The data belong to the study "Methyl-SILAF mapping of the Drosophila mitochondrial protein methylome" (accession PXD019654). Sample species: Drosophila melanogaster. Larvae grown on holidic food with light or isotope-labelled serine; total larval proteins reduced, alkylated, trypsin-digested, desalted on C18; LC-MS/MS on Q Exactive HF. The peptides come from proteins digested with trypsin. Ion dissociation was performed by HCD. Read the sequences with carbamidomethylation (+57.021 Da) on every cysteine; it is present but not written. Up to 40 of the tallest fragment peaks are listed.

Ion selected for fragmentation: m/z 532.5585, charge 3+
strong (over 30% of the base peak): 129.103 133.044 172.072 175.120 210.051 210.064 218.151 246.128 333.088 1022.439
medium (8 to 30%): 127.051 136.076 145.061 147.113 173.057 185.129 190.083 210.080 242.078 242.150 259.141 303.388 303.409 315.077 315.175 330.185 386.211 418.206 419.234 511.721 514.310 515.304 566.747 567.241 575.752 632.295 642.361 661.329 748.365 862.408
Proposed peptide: DGCIQCNSKDNER (prob. 99%)
Theoretical neutral mass: 1594.6464 Da; Explained intensity: 40%; Precursor neutral mass: 1594.654 Da; Cleavage: one end was not made by the enzyme; Residues whose order the peaks leave open: D1-G2, K9-D10, N11-E12
Fragment matches:
175.120  y1
418.206  y3
661.329  y5
748.365  y6
862.408  y7
1022.439  y8
511.721  y8^2
575.752  y9^2
632.295  y10^2
173.057  b2
333.088  b3
566.747  y9-H2O^2
567.241  y9-NH3^2
315.077  b3-H2O
145.061  a2
133.044  C(cam) immonium